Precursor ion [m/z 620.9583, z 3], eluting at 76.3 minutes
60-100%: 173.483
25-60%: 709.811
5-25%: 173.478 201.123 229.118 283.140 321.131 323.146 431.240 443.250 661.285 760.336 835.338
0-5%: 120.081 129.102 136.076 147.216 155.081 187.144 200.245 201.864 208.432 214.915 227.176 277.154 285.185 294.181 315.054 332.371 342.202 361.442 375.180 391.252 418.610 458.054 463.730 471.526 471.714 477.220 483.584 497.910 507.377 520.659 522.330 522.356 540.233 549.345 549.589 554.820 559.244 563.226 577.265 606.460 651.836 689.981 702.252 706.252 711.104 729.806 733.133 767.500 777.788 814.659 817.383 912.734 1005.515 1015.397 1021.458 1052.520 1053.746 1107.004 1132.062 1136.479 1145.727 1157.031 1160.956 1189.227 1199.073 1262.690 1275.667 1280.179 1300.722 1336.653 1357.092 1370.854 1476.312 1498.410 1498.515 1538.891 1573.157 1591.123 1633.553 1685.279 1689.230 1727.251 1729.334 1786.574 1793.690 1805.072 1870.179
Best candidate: VELTPGQGPFC[+57.0215]EDHFK, near certain, 99%
PTMs: carbamidomethylation on C11
Molecular formula: C83H121N21O26S
Bonds covered: 9 of 15
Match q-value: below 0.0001
Neutral mass: 1859.853 Da
Fragment ions: 294.18 [y2] | 431.24 [y3] | 835.34 [y6] | 540.23 [y8(2+)] | 1136.48 [y9] | 661.29 [y11(2+)] | 709.81 [y12(2+)] | 760.34 [y13(2+)] | 229.12 [b2] | 342.20 [b3] | 443.25 [b4] | 129.10 [y1-H2O] | 277.15 [y2-NH3] | 201.12 [a2] | 283.14 [int(PGQ)] | 120.08 [imm F]

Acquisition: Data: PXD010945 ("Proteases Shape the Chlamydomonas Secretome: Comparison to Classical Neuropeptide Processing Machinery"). Derived from Chlamydomonas reinhardtii. Conditions of this sample: material: soluble secretome of mating gametes; extract: SDS-PAGE gel slice, tryptic digest. Proteolytic enzyme: trypsin. MS instrument: Orbitrap Fusion | fragmentation: HCD.